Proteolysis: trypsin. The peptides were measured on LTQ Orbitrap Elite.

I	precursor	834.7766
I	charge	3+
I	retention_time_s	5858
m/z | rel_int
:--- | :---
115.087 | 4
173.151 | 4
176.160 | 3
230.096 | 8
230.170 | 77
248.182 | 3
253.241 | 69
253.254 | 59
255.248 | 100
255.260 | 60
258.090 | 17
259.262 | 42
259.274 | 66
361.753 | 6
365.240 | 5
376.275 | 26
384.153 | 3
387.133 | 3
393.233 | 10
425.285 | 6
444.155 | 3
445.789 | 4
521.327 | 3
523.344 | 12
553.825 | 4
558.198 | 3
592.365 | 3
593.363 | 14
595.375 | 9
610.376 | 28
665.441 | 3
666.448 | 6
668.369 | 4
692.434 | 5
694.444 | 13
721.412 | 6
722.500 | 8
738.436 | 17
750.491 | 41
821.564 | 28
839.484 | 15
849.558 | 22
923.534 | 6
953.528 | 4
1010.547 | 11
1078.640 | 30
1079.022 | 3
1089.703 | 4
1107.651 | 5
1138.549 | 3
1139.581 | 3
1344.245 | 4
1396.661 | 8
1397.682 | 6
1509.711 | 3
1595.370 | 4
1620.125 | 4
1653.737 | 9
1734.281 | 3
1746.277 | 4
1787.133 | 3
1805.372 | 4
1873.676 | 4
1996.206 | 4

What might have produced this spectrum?
[+229.1629]-YK[+229.1629]VPC[+57.0215]PC[+57.0215]EGNTQSFK[+229.1629] (confidence 0.99)

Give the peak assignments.
| m/z | ion |
|---|---|
| 376.28 | y1+ |
| 523.34 | y2+ |
| 610.38 | y3+ |
| 738.44 | y4+ |
| 839.48 | y5+ |
| 953.53 | y6+ |
| 1010.55 | y7+ |
| 1139.58 | y8+ |
| 1396.66 | y10+ |
| 393.23 | b1+ |
| 750.49 | b2+ |
| 849.56 | b3+ |
| 425.29 | b3++ |
| 553.83 | b5++ |
| 592.37 | y3-H2O+ |
| 721.41 | y4-NH3+ |
| 365.24 | a1+ |
| 722.50 | a2+ |
| 821.56 | a3+ |
| 387.13 | int(PC[+57.0215]E) |
| 444.16 | int(PC[+57.0215]EG) |
| 558.20 | int(PC[+57.0215]EGN) |
| 230.17 | tag ion |

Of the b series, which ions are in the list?
b1, b2, b3 and b5.

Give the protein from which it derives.
Small subunit ribosomal protein S7 (MGAL_10B003314, A0A8B6E118), residues 156 to 170.